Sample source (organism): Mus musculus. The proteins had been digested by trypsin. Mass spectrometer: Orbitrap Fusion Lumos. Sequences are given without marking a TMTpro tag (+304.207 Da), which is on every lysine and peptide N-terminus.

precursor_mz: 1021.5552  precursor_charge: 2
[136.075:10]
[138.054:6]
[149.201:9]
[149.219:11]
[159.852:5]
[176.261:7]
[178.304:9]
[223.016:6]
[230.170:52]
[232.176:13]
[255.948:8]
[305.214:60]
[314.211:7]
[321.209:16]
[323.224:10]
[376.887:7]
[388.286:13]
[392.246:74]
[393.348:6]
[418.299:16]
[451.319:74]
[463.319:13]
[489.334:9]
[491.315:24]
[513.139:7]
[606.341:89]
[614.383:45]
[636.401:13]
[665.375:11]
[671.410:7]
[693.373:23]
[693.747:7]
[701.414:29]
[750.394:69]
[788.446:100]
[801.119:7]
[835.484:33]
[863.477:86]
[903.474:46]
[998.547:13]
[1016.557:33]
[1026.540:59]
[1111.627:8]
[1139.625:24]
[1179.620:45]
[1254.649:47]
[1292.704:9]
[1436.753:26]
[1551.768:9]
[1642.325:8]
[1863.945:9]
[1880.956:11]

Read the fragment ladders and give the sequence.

The uncharged mass of the precursor at m/z 1021.5552 (2+) is 2041.096 Da.

The y series goes from the C-terminus, and its starting value is water plus a proton (19.018):
y1 451.319: +432.301 = K(+304.21)
y2 614.383: +163.064 = Y
y3 701.414: +87.031 = S
y4 788.446: +87.032 = S
y5 903.474: +115.028 = D
y6 1016.557: +113.083 = L/I
y7 1179.620: +163.063 = Y
y8 1292.704: +113.084 = L/I
y10 1436.753: +144.049 = possibly G + S
Interval from the last y ion to the full peptide (MH+): 605.35 = residues left unassigned

The b ions, taken from the N-terminus, build up from a proton (1.007):
b1 392.246: +391.239 = S with the terminal +304.21
b2 491.315: +99.069 = V
b3 606.341: +115.026 = D
b4 693.373: +87.032 = S
b5 750.394: +57.021 = G
b6 863.477: +113.083 = L/I
b7 1026.540: +163.063 = Y
b8 1139.625: +113.085 = L/I
b9 1254.649: +115.024 = D

The assignment is SVDSGIYLDSSYK, and calculation gives its mass as 2041.086 Da. The mass differences alone cannot distinguish L from I.

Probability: 99%
Labelled peaks:
  788.446 y4
  606.341 b3
  863.477 b6
  451.319 y1
  392.246 b1
  750.394 b5
  305.214 tag ion
  1026.540 b7
  1254.649 b9
  903.474 y5
  614.383 y2
  1179.620 y7
  835.484 a6
  1016.557 y6
  701.414 y3
  1436.753 y10
  491.315 b2
  1139.625 b8
  693.373 b4
  463.319 a2
  998.547 y6-H2O
  665.375 a4
  136.075 imm(Y)
  1292.704 y8
  1111.627 a8